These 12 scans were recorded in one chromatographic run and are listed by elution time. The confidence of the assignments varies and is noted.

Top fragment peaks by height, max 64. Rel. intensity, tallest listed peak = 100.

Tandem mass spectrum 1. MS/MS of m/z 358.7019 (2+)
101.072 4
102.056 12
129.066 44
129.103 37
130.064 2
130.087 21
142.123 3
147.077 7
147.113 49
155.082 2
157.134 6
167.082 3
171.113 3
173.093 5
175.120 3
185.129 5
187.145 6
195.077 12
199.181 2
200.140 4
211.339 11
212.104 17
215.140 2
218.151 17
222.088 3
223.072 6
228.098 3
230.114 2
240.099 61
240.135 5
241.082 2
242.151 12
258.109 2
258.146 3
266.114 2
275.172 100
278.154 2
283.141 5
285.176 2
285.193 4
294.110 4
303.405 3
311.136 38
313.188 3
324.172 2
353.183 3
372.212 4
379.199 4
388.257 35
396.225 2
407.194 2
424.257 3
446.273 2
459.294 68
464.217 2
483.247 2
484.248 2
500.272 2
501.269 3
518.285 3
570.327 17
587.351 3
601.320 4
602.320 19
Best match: EQALGAK
Assignment confidence: very high
Identified fragments: 147.113 is y(1) | 218.151 is y(2) | 275.172 is y(3) | 388.257 is y(4) | 459.294 is y(5) | 587.351 is y(6) | 258.109 is b(2) | 129.103 is y(1)-H2O | 130.087 is y(1)-NH3 | 200.140 is y(2)-H2O | 258.146 is y(3)-NH3 | 570.327 is y(6)-NH3 | 240.099 is b(2)-H2O | 241.082 is b(2)-NH3 | 311.136 is b(3)-H2O | 102.056 is a(1) | 230.114 is a(2) | 129.066 is int(GA) | 157.134 is int(AL-CO) | 171.113 is int(LG) | 185.129 is int(AL) | 242.151 is int(ALG) | 313.188 is int(QAL) | 101.072 is immonium Q

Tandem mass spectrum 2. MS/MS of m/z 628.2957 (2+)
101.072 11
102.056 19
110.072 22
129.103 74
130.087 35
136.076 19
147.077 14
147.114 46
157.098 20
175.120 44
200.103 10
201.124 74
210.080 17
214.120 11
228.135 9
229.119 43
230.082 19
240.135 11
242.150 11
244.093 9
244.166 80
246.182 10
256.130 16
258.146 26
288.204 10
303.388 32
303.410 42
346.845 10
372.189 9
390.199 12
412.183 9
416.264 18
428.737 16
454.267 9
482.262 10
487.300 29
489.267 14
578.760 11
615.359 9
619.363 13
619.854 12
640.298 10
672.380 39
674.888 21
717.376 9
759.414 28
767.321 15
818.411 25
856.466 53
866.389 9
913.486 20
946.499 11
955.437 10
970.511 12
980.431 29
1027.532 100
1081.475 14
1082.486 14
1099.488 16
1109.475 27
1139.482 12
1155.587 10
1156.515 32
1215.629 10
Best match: VGGSSEVEVNEK and a sodium ion in place of a proton (+21.982 Da), position not fixed by the fragments
Assignment confidence: high
Identified fragments: 147.114 is y(1) | 390.199 is y(3) | 489.267 is y(4) | 640.298 is y(5) | 955.437 is y(8) | 1099.488 is y(10) | 1156.515 is y(11) | 578.760 is y(11)²⁺ | 157.098 is b(2) | 214.120 is b(3) | 767.321 is b(8) | 866.389 is b(9) | 980.431 is b(10) | 1109.475 is b(11) | 130.087 is y(1)-NH3 | 258.146 is y(2)-H2O | 372.189 is y(3)-H2O | 1081.475 is y(10)-H2O | 1139.482 is y(11)-NH3 | 129.103 is a(2) | 102.056 is immonium E | 1082.486 is y(10)-H2O isotope

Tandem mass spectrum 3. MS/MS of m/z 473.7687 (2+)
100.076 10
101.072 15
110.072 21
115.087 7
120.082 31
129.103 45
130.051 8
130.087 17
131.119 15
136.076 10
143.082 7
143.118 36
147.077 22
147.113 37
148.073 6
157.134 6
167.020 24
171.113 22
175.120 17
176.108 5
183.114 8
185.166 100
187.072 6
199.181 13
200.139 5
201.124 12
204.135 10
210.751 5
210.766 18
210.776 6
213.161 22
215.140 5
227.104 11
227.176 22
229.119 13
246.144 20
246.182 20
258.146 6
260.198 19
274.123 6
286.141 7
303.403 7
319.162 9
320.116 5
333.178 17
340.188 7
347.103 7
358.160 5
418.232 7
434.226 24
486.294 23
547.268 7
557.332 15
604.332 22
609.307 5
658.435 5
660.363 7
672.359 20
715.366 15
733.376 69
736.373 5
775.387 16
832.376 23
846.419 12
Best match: LVEGITGEK via the M+1 peak
Assignment confidence: very high
Identified fragments: 147.113 is y(1) | 333.178 is y(3) | 434.226 is y(4) | 604.332 is y(6) | 733.376 is y(7) | 213.161 is b(2) | 129.103 is y(1)-H2O | 130.087 is y(1)-NH3 | 258.146 is y(2)-H2O | 715.366 is y(7)-H2O | 185.166 is a(2) | 286.141 is int(VEG)

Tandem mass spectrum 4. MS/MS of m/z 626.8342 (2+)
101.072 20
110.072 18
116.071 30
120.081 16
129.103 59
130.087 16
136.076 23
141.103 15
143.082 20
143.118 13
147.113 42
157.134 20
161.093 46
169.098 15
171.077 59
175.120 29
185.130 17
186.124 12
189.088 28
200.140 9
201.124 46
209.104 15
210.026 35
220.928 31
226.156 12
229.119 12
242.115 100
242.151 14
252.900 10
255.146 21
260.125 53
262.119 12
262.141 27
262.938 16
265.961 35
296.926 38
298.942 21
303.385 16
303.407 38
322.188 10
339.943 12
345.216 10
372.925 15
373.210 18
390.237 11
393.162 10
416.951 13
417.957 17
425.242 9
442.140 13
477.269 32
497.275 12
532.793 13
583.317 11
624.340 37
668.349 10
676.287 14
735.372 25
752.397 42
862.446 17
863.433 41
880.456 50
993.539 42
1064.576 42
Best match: STALQQFSKDK
Assignment confidence: very high
Identified fragments: 147.113 is y(1) | 262.141 is y(2) | 390.237 is y(3) | 477.269 is y(4) | 624.340 is y(5) | 752.397 is y(6) | 880.456 is y(7) | 993.539 is y(8) | 497.275 is y(8)²⁺ | 1064.576 is y(9) | 532.793 is y(9)²⁺ | 583.317 is y(10)²⁺ | 189.088 is b(2) | 260.125 is b(3) | 373.210 is b(4) | 863.433 is b(8) | 129.103 is y(1)-H2O | 130.087 is y(1)-NH3 | 735.372 is y(6)-NH3 | 862.446 is y(7)-H2O | 171.077 is b(2)-H2O | 242.115 is b(3)-H2O | 161.093 is a(2) | 345.216 is a(4) | 157.134 is int(AL-CO) | 185.130 is int(AL) | 242.151 is int(LQ) | 101.072 is immonium Q | 120.081 is immonium F

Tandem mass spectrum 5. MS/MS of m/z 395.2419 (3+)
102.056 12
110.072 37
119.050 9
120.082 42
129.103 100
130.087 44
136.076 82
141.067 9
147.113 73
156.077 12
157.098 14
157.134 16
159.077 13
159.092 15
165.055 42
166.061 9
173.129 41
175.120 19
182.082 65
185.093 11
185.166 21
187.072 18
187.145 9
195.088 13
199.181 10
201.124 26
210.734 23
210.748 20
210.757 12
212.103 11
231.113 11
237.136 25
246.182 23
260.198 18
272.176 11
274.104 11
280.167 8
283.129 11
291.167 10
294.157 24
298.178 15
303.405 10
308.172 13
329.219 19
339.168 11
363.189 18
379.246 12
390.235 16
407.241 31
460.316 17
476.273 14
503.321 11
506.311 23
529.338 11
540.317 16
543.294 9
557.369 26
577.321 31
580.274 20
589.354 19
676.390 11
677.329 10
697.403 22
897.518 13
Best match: KSLPNSPSLLK
Assignment confidence: very high
Identified fragments: 147.113 is y(1) | 260.198 is y(2) | 187.145 is y(3)²⁺ | 460.316 is y(4) | 557.369 is y(5) | 329.219 is b(3) | 540.317 is b(5) | 129.103 is y(1)-H2O | 130.087 is y(1)-NH3

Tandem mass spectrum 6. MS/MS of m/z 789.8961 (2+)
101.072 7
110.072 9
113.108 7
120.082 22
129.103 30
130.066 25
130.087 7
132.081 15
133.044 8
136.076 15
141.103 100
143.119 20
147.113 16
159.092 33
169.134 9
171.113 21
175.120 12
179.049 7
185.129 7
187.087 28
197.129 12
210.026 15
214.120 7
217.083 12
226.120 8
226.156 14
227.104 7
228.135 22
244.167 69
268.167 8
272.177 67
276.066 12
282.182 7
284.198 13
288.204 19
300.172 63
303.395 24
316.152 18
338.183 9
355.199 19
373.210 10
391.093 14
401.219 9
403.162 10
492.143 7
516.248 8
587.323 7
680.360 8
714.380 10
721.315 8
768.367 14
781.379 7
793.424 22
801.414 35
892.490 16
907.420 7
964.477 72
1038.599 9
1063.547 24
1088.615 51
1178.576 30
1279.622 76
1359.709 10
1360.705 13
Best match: LWTDVYSNNLEPK
Assignment confidence: very high
Identified fragments: 147.113 is y(1) | 244.167 is y(2) | 373.210 is y(3) | 714.380 is y(6) | 801.414 is y(7) | 964.477 is y(8) | 1063.547 is y(9) | 1178.576 is y(10) | 1279.622 is y(11) | 300.172 is b(2) | 401.219 is b(3) | 516.248 is b(4) | 129.103 is y(1)-H2O | 130.087 is y(1)-NH3 | 226.156 is y(2)-H2O | 355.199 is y(3)-H2O | 272.177 is a(2) | 781.379 is precursor-NH3²⁺ | 217.083 is int(TD) | 227.104 is int(EP) | 228.135 is int(NL) | 316.152 is int(TDV) | 403.162 is int(WTD) | 136.076 is immonium Y | 159.092 is immonium W

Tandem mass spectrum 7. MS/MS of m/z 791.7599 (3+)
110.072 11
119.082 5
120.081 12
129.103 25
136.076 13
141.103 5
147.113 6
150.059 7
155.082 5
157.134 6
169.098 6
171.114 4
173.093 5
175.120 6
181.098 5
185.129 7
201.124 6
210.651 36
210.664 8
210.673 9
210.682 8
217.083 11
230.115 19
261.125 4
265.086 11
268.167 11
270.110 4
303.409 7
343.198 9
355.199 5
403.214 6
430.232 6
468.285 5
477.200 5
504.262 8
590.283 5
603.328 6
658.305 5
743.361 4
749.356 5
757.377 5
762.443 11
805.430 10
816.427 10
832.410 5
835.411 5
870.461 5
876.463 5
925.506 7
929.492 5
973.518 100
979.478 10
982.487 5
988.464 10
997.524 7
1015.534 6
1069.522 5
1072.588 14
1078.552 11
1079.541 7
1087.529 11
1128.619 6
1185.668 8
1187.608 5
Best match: TQLSPSETSGVVLVPATTVTPMR via the M+2 peak
Assignment confidence: very high
Identified fragments: 175.120 is y(1) | 403.214 is y(3) | 504.262 is y(4) | 603.328 is y(5) | 805.430 is y(7) | 876.463 is y(8) | 973.518 is y(9) | 1072.588 is y(10) | 1185.668 is y(11) | 230.115 is b(2) | 343.198 is b(3) | 430.232 is b(4) | 743.361 is b(7) | 988.464 is b(10) | 1087.529 is b(11) | 1069.522 is b(11)-H2O | 268.167 is int(VPA)

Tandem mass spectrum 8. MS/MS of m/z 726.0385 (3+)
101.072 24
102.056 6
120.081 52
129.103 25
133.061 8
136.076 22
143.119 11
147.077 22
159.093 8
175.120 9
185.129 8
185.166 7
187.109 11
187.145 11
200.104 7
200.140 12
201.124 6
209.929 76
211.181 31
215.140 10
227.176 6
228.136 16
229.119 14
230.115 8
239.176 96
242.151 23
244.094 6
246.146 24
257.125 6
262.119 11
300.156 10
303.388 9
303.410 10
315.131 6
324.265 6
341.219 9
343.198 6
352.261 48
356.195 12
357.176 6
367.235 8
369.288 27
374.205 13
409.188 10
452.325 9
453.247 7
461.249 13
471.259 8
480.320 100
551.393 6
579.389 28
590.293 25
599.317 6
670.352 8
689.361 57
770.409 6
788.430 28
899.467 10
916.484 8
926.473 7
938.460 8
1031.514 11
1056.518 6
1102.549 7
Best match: QTLQQAQQFADQVVETNAR via the M+1 peak
Assignment confidence: very high
Identified fragments: 175.120 is y(1) | 461.249 is y(4) | 590.293 is y(5) | 689.361 is y(6) | 788.430 is y(7) | 916.484 is y(8) | 1031.514 is y(9) | 1102.549 is y(10) | 230.115 is b(2) | 343.198 is b(3) | 471.259 is b(4) | 599.317 is b(5) | 670.352 is b(6) | 926.473 is b(8) | 770.409 is y(7)-H2O | 899.467 is y(8)-NH3 | 453.247 is b(4)-H2O | 1056.518 is b(9)-NH3 | 101.072 is a(1) | 315.131 is int(ADQ) | 102.056 is immonium E | 120.081 is immonium F

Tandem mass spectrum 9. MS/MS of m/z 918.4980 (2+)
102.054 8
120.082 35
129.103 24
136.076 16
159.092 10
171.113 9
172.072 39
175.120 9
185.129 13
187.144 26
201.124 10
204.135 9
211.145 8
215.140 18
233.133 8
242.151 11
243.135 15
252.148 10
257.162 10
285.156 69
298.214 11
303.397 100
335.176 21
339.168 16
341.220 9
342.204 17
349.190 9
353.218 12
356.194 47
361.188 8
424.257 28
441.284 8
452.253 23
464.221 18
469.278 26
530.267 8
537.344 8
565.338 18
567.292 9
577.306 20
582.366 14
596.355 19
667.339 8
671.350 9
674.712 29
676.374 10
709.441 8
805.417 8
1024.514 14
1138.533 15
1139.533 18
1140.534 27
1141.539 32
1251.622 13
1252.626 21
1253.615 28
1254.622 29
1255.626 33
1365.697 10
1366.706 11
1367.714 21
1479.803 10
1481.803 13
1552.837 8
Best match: VQQLVKDFFGGKEPSR via the M+1 peak
Assignment confidence: moderate
Identified fragments: 175.120 is y(1) | 1024.514 is y(9) | 1139.533 is y(10) | 1366.706 is y(12) | 1479.803 is y(13) | 356.194 is b(3) | 469.278 is b(4) | 339.168 is b(3)-NH3 | 452.253 is b(4)-NH3 | 441.284 is a(4) | 102.054 is immonium E | 120.082 is immonium F | 1140.534 is y(10) isotope | 1141.539 is y(10) 2nd isotope | 1367.714 is y(12) isotope

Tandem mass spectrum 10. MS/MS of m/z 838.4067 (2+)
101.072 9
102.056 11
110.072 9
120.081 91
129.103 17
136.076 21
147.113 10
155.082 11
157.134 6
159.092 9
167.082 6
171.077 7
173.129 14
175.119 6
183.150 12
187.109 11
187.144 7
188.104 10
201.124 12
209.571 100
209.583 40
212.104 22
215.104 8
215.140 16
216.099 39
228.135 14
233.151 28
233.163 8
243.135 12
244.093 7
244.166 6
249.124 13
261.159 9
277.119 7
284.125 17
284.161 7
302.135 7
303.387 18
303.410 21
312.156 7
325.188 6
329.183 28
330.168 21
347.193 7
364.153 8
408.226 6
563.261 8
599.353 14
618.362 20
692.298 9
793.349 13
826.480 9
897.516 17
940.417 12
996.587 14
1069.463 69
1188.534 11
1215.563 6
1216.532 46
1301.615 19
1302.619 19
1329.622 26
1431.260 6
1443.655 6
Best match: RDYQETFEFINTL
Assignment confidence: very high
Identified fragments: 233.151 is y(2) | 347.193 is y(3) | 563.261 is b(4) | 692.298 is b(5) | 793.349 is b(6) | 940.417 is b(7) | 1069.463 is b(8) | 1216.532 is b(9) | 1329.622 is b(10) | 1443.655 is b(11) | 215.140 is y(2)-H2O | 329.183 is y(3)-H2O | 330.168 is y(3)-NH3 | 1188.534 is a(9) | 1301.615 is a(10) | 101.072 is immonium Q | 102.056 is immonium E | 120.081 is immonium F | 136.076 is immonium Y | 1302.619 is a(10) isotope

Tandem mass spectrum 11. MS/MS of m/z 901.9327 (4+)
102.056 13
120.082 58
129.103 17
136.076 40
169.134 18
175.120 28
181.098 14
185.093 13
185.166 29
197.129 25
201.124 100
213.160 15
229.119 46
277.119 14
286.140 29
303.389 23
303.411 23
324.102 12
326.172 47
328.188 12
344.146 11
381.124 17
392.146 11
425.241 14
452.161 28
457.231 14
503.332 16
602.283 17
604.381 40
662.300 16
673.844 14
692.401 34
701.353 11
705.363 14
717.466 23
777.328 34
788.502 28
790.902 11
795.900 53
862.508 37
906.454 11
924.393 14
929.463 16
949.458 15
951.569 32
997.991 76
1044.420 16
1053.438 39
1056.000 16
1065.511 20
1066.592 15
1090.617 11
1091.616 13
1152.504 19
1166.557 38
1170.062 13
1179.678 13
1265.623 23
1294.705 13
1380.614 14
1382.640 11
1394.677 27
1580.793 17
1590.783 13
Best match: YC[+57.0215]GAPIDFEVIDIDPSTEGNDDLDYAITSIKR via the M+2 peak
Assignment confidence: very high
Identified fragments: 175.120 is y(1) | 503.332 is y(4) | 604.381 is y(5) | 717.466 is y(6) | 788.502 is y(7) | 951.569 is y(8) | 1066.592 is y(9) | 1179.678 is y(10) | 1294.705 is y(11) | 705.363 is y(12)²⁺ | 1580.793 is y(14) | 790.902 is y(14)²⁺ | 949.458 is y(17)²⁺ | 997.991 is y(18)²⁺ | 324.102 is b(2) | 381.124 is b(3) | 452.161 is b(4) | 662.300 is b(6) | 777.328 is b(7) | 924.393 is b(8) | 1053.438 is b(9) | 1152.504 is b(10) | 1380.614 is b(12) | 185.093 is int(PS) | 185.166 is int(VI-CO) | 201.124 is int(SI) | 213.160 is int(VI) | 229.119 is int(ID) | 277.119 is int(FE) | 286.140 is int(PST) | 326.172 is int(PID) | 328.188 is int(VID) | 344.146 is int(DID) | 392.146 is int(DFE) | 457.231 is int(EVID) | 602.283 is int(PIDFE) | 701.353 is int(PIDFEV) | 102.056 is immonium E | 120.082 is immonium F | 136.076 is immonium Y

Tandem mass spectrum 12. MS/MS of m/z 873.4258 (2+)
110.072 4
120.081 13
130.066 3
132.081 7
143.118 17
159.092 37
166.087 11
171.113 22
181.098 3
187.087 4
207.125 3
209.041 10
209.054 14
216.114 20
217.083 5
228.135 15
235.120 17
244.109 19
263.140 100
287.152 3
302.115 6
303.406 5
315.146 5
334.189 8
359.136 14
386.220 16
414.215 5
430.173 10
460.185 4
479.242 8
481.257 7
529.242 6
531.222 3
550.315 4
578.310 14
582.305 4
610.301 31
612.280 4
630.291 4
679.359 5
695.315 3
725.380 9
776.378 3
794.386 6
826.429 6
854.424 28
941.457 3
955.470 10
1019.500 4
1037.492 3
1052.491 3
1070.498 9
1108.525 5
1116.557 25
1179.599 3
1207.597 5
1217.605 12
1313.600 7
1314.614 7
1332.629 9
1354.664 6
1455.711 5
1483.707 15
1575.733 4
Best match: VAGWDTPFPHVFEPF
Assignment confidence: very high
Identified fragments: 166.087 is y(1) | 263.140 is y(2) | 1019.500 is y(8) | 1116.557 is y(9) | 1217.605 is y(10) | 1332.629 is y(11) | 1575.733 is y(13) | 171.113 is b(2) | 228.135 is b(3) | 414.215 is b(4) | 529.242 is b(5) | 630.291 is b(6) | 1108.525 is b(10) | 1207.597 is b(11) | 1354.664 is b(12) | 1483.707 is b(13) | 854.424 is y(7)-H2O | 1314.614 is y(11)-H2O | 612.280 is b(6)-H2O | 143.118 is a(2) | 386.220 is a(4) | 1179.599 is a(11) | 1455.711 is a(13) | 207.125 is int(PH-CO) | 216.114 is int(GW-CO) | 217.083 is int(DT) | 235.120 is int(PH) | 244.109 is int(GW) | 302.115 is int(WD) | 315.146 is int(AGW) | 334.189 is int(PHV) | 359.136 is int(GWD) | 430.173 is int(AGWD) | 460.185 is int(GWDT) | 479.242 is int(PFPH) | 481.257 is int(FPHV) | 578.310 is int(PFPHV) | 610.301 is int(PHVFE) | 725.380 is int(PFPHVF) | 110.072 is immonium H | 120.081 is immonium F | 159.092 is immonium W

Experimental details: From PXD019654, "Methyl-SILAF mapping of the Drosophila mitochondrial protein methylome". Derived from Drosophila melanogaster. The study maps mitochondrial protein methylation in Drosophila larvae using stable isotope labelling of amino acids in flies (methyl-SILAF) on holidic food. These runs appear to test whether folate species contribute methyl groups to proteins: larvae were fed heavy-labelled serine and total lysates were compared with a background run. Digestion enzyme: trypsin. Method used for fragmentation: HCD.